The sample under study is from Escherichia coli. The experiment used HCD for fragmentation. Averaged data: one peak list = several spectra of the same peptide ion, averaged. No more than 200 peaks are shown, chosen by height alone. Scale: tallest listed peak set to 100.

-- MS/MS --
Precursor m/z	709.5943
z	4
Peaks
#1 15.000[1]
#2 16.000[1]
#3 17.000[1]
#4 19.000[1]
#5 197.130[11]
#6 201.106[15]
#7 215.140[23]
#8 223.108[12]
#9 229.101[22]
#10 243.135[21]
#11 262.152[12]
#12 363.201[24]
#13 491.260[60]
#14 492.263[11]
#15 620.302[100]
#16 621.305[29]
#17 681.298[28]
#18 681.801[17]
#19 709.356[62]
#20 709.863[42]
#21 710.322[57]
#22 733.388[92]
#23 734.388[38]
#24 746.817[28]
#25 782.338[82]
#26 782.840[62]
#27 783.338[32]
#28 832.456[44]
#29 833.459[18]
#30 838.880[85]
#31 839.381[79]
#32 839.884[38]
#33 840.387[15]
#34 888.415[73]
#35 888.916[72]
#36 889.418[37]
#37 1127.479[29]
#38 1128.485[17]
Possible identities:
1) SYSGERDNFAPHMALVPMVIEQTSR - firm
Monoisotopic mass: 2834.3480 Da
Intensity explained: 88%
Source protein: ATP-dependent Clp protease proteolytic subunit (clpP, P0A6G7)
Residues whose order the peaks leave open: S1-A10, P11-H12, P17-M18, S24-R25
Peak annotations: 620.302 = y5, 733.388 = y6, 838.880 = b15(2+), 782.338 = b14(2+), 839.381 = b15(2+) isotope, 888.415 = b16(2+), 888.916 = b16(2+) isotope, 782.840 = b14(2+) isotope, 491.260 = y4, 832.456 = y7, 839.884 = b15(2+) 2nd isotope, 734.388 = y6 isotope, 889.418 = b16(2+) 2nd isotope, 783.338 = b14(2+) 2nd isotope, 1127.479 = b10, 621.305 = y5 isotope, 746.817 = b13(2+), 681.298 = b12(2+), 363.201 = y3, 215.140 = int. IE-CO, 229.101 = int. PM, 243.135 = int. IE, 833.459 = y7 isotope, 1128.485 = b10 isotope, 681.801 = b12(2+) isotope, 840.387 = b15(2+) 3rd isotope, 201.106 = int. PM-CO, 262.152 = y2, 223.108 = a2, 197.130 = int. VP, 492.263 = y4 isotope